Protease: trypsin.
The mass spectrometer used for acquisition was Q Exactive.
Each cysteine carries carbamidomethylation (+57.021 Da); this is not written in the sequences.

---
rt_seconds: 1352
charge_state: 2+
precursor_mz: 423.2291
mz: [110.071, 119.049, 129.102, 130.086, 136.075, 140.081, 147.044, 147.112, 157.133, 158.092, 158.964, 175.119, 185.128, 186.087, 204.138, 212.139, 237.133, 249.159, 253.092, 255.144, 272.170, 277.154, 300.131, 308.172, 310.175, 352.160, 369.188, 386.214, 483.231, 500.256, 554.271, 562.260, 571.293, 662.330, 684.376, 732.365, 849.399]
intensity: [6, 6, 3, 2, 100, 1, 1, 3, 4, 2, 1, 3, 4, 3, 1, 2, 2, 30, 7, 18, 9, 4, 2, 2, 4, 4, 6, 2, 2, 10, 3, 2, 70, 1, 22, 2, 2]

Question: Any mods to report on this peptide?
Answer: No reportable modification.

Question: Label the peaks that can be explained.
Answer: y_1 +K at 147.112; y_2 +Y at 310.175; y_4 +HD at 562.260; y_6 +AV at 732.365; b_2 +IA at 185.128; y_1-H2O at 129.102; y_1-NH3 at 130.086; a_2 at 157.133; internal AVH at 308.172; internal VHD at 352.160; H immonium at 110.071; Y immonium at 136.075

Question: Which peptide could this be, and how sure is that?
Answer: IAVHDYK (prob. 95%)
Looks chimeric with: YLANNPR (2+), giving y_1 at 175.119; y_2 at 272.170; b_2 at 277.154; y_3 at 386.214; y_4 at 500.256; y_5 at 571.293; y_6 at 684.376